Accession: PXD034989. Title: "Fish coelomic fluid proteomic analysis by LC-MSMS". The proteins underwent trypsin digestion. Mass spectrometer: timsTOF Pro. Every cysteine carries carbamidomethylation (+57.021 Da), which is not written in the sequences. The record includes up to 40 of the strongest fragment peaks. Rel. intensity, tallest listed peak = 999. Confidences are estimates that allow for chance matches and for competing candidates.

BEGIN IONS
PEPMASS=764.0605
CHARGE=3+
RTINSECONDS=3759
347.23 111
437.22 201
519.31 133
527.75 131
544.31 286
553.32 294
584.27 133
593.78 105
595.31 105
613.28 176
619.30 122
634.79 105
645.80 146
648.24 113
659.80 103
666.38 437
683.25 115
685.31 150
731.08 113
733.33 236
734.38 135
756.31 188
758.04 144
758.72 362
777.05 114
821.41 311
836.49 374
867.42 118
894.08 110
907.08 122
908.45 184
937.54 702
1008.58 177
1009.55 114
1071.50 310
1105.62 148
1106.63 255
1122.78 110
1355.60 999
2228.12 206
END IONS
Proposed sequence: KVFSNTGSSYNPATGIFTATVK
Chance of being right: 0.99
Close rivals: -
Chemical formula: C103H160N26O33
Monoisotopic mass: 2289.1641 Da
Precursor error: -1.9 ppm
Explained intensity: 46%
Backbone bonds with an ion: 11 of 21
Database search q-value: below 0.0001
Observed mass: 2289.160 Da
Order not shown by the fragments: K1-G7, G15-I16, T18-A19, T20-K22
Fragment annotation:
| m/z | ion |
|---|---|
| 347.23 | y3+ |
| 519.31 | y5+ |
| 527.75 | b10-NH3++ |
| 544.31 | y11-H2O++ |
| 553.32 | y11++ |
| 584.27 | b11-H2O++ |
| 666.38 | y6+ |
| 734.38 | b7+ |
| 821.41 | b8+ |
| 836.49 | y8+ |
| 908.45 | b9+ |
| 937.54 | y9+ |
| 1008.58 | y10+ |
| 1071.50 | b10+ |
| 1105.62 | y11+ |